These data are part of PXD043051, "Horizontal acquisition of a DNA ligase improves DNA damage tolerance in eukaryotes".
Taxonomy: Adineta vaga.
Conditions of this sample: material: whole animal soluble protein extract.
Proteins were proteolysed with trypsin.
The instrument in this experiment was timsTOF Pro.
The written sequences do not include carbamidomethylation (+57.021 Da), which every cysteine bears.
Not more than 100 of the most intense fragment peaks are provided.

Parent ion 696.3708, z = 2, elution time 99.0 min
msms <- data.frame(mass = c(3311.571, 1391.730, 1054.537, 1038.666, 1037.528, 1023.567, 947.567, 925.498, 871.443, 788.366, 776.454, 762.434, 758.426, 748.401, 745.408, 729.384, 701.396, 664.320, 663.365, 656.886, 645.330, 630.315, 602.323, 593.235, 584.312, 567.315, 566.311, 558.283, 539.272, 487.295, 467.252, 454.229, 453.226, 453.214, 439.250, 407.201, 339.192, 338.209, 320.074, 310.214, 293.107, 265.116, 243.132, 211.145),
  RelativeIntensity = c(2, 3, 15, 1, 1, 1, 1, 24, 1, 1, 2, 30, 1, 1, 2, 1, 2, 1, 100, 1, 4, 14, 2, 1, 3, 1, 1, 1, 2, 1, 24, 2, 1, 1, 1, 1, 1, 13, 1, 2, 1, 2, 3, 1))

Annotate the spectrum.
566.311 → y4
663.365 → y5
776.454 → y6
584.312 → y9++
453.226 → b4
729.384 → b6
1391.730 → parent
487.295 → int. YIPL

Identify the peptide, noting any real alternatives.
[Gln->pyro-Glu]-QLVEYIPLFMR (confidence 95%)

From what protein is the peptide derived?
Non-lysosomal glucosylceramidase (EDS130_LOCUS23686, A0A814U741, Adineta ricciae), residues 38 to 48 (not unique: other genes encoding it, 1).

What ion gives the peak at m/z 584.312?
The signal at m/z 584.312 is annotated y9++: the last 9 residues (VEYIPLFMR), charge 2+.

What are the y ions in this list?
y4, y5, y6 and y9.